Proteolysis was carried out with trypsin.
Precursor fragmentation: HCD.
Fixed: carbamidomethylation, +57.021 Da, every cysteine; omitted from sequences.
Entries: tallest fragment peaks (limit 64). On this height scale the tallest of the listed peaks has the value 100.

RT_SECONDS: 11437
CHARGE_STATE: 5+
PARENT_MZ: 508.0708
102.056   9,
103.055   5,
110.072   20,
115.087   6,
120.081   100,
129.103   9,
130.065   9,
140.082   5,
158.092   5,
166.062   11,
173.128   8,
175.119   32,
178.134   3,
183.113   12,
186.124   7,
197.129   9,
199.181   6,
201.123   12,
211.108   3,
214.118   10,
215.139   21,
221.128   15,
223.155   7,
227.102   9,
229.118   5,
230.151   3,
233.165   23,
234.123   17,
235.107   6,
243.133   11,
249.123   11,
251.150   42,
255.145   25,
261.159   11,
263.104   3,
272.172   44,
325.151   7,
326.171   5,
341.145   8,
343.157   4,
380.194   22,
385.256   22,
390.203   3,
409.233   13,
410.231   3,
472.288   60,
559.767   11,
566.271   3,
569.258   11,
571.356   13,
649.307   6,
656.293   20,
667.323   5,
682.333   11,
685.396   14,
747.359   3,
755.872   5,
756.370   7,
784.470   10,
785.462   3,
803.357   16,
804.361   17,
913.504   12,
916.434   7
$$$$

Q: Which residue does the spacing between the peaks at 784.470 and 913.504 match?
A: The spacing of 129.034 matches glutamate (E), whose residue mass is 129.043.

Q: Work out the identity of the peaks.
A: 120.08 (imm F) | 472.29 (y4) | 272.17 (y2) | 251.15 (b2) | 175.12 (y1) | 255.15 (y2-NH3) | 233.17 (FI-CO internal) | 380.19 (b3) | 385.26 (y3) | 215.14 (IE-CO internal) | 110.07 (imm H) | 685.40 (y6) | 571.36 (y5) | 913.50 (y8) | 201.12 (SL internal) | 183.11 (SL-H2O internal) | 569.26 (PENLD internal) | 682.33 (b11++) | 261.16 (FI internal) | 559.77 (b9-NH3++) | 243.13 (IE internal) | 214.12 (VN internal) | 784.47 (y7) | 102.06 (imm E) | 227.10 (PE internal) | 341.15 (PEN internal) | 173.13 (SL-CO internal) | 186.12 (VN-CO internal) | 756.37 (b12++ isotope) | 223.16 (a2) | 235.11 (DF-CO internal) | 649.31 (b5-H2O) | 667.32 (b5) | 158.09 (y1-NH3) | 229.12 (LD internal) | 755.87 (b12++) | 566.27 (b4) | 263.10 (DF internal) | 230.15 (TK internal) | 390.20 (FIE internal) | 747.36 (b12-NH3++)

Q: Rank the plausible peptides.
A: {"LHEWTKPENLDFIEVNVSLPR": "99%"}